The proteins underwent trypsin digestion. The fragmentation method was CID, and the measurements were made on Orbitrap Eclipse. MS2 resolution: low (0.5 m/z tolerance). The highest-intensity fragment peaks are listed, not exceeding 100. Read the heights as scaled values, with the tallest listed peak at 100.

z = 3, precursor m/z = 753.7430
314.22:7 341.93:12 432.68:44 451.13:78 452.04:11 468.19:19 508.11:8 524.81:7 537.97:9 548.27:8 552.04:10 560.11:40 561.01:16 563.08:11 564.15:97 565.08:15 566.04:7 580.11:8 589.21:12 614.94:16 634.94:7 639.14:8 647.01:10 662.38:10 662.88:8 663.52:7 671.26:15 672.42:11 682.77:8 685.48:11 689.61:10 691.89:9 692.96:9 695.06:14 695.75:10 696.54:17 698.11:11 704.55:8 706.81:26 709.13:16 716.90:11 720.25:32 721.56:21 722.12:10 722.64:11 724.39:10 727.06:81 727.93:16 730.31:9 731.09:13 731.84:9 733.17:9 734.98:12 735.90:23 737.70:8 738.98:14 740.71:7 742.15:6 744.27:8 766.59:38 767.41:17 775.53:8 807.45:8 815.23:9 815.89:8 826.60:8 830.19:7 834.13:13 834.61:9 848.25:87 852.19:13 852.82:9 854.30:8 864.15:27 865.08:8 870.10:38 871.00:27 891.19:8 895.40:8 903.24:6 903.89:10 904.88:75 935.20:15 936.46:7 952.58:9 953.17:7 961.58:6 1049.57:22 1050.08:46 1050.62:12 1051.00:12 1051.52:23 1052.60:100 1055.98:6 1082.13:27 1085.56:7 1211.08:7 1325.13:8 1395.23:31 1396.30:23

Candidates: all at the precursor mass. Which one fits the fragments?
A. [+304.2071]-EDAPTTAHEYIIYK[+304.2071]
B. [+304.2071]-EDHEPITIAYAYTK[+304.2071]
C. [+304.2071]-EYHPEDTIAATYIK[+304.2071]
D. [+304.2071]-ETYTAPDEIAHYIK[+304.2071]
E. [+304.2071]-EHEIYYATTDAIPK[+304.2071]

Answer: D
Matched fragment ions of the b and y series: 9 for A, 8 for B, 8 for C, 21 for D and 8 for E.

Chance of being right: 99%
Peak assignments:
y4 2+	432.68
y1	451.13
y1 isotope	452.04
y5 2+	468.19
y6 2+	524.81
y2	564.15
y2 isotope	565.08
y7-H2O 2+	580.11
y7 2+	589.21
y8 2+	647.01
y9 2+	695.06
b3 or b10 2+	698.11
y3-H2O	709.13
y3	727.06
y3 isotope	727.93
b11 2+	766.59
b12 2+	848.25
b5-H2O	852.19
y4	864.15
y4 isotope	865.08
b5	870.10
b13 2+	904.88
y5	935.20
b7	1082.13
b8	1211.08
b10	1395.23
b10 isotope	1396.30